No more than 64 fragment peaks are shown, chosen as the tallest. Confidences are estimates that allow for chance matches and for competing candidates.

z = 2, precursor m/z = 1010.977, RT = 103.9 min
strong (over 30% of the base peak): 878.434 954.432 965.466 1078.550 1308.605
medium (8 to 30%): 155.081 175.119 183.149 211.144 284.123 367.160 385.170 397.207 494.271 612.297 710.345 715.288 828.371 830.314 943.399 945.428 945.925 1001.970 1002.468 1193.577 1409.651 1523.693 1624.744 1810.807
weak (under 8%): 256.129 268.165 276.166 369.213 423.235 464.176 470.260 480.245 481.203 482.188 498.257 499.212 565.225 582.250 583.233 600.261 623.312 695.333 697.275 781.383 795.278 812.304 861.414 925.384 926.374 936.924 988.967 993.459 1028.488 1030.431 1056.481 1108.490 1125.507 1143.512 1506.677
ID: IPGETNTDDLSPASEAFTR (0.99)
Mods: none
Chemical formula: C85H133N23O34
Theoretical neutral mass: 2019.9385 Da
Intensity explained: 89%
Measured neutral mass: 2019.939 Da
Stretches of unproven order: none
Matched peaks: internal PG = 155.081 | y1 = 175.119 | a2 = 183.149 | b2 = 211.144 | internal SPA = 256.129 | b3 = 268.165 | y2 = 276.166 | internal PGE = 284.123 | a4 = 369.213 | internal PGET = 385.170 | b4 = 397.207 | y3 = 423.235 | a5 = 470.260 | b5-H2O = 480.245 | y4 = 494.271 | b5 = 498.257 | internal PGETN = 499.212 | internal PGETNT = 600.261 | b6 = 612.297 | y5 = 623.312 | b7-H2O = 695.333 | y6 = 710.345 | y7 = 781.383 | b8 = 828.371 | y8-NH3 = 861.414 | y8 = 878.434 | b9-H2O = 925.384 | b9-NH3 = 926.374 | b9 = 943.399 | y18-H2O++ = 945.428 | y18-NH3++ = 945.925 | y18++ = 954.432 | y9 = 965.466 | precursor-H2O++ = 1001.970 | precursor-NH3++ = 1002.468 | a10 = 1028.488 | b10 = 1056.481 | y10 = 1078.550 | b11-H2O = 1125.507 | b11 = 1143.512 | y11 = 1193.577 | y12 = 1308.605 | y13 = 1409.651 | y14-NH3 = 1506.677 | y14 = 1523.693 | y15 = 1624.744 | y17 = 1810.807

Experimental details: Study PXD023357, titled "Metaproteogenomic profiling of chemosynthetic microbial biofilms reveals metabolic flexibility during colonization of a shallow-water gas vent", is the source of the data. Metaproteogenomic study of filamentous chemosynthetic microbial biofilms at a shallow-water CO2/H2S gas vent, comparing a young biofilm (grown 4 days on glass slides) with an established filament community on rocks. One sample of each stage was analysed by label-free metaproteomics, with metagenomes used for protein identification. Sample details: organism: microbial mat metagenome (Epsilon- and Gammaproteobacteria); material: filamentous microbial biofilm; setting: shallow-water marine gas vent, about 3 m depth; extract: total protein, Laemmli buffer and urea, in-gel trypsin digest; method: label-free nanoLC-MS/MS, C18, Q Exactive HF, data-dependent acquisition. enzyme=trypsin.